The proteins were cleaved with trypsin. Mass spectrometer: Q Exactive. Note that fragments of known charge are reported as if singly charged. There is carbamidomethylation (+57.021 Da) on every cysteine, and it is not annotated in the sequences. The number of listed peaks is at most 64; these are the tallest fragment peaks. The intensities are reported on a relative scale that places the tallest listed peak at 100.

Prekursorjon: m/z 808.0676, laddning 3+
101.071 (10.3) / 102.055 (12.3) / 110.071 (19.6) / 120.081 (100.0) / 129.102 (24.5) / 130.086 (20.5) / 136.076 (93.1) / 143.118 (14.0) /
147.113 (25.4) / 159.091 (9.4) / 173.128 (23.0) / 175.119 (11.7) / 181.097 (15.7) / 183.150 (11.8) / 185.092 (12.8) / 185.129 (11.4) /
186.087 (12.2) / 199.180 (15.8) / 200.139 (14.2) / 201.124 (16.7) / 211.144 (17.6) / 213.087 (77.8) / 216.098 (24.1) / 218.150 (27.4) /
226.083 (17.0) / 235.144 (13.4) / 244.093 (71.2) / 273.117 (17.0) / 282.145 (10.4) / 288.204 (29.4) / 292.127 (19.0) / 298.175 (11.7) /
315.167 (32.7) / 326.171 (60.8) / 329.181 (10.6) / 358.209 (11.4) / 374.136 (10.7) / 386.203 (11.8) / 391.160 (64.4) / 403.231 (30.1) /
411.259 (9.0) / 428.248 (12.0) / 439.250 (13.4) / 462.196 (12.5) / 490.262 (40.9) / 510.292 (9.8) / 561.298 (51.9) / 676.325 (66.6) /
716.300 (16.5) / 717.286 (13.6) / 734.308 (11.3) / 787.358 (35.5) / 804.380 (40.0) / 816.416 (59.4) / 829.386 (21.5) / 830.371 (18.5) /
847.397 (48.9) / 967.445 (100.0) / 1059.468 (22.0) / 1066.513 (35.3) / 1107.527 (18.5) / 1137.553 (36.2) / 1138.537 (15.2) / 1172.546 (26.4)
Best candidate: NEFATGGGIPDLIAVYQDASGQAK
Posterior probability: 0.99
Next best: nothing close
Modified residues: none
Elemental formula: C106H164N28O37
Monoisotopic mass: 2421.1812 Da
Intensity explained: 81%
Stretches of unproven order: N1-E2, T5-G8, P10-D11, G21-Q22
Explained peaks: Q immonium = 101.071, E immonium = 102.055, F immonium = 120.081, y1-H2O = 129.102, y1-NH3 = 130.086, Y immonium = 136.076, y1 = 147.113, int(IP-CO) = 183.150, int(PD-CO) = 185.092, int(IA) = 185.129, int(GQ) = 186.087, y2-H2O = 200.139, y2-NH3 = 201.124, int(IP) = 211.144, int(PD) = 213.087, a2 = 216.098, y2 = 218.150, b2-H2O = 226.083, b2 = 244.093, int(SGQ) = 273.117, int(YQ) = 292.127, int(IPD) = 326.171, y3-NH3 = 329.181, b3-NH3 = 374.136, y4-NH3 = 386.203, b3 = 391.160, y4 = 403.231, b4 = 462.196, y5 = 490.262, int(PDLIA) = 510.292, y6 = 561.298, y7 = 676.325, b8-H2O = 716.300, b8-NH3 = 717.286, b8 = 734.308, y8-NH3 = 787.358, y8 = 804.380, b9-H2O = 829.386, b9-NH3 = 830.371, b9 = 847.397, y9 = 967.445, b11 = 1059.468, y10 = 1066.513, y11 = 1137.553, b12 = 1172.546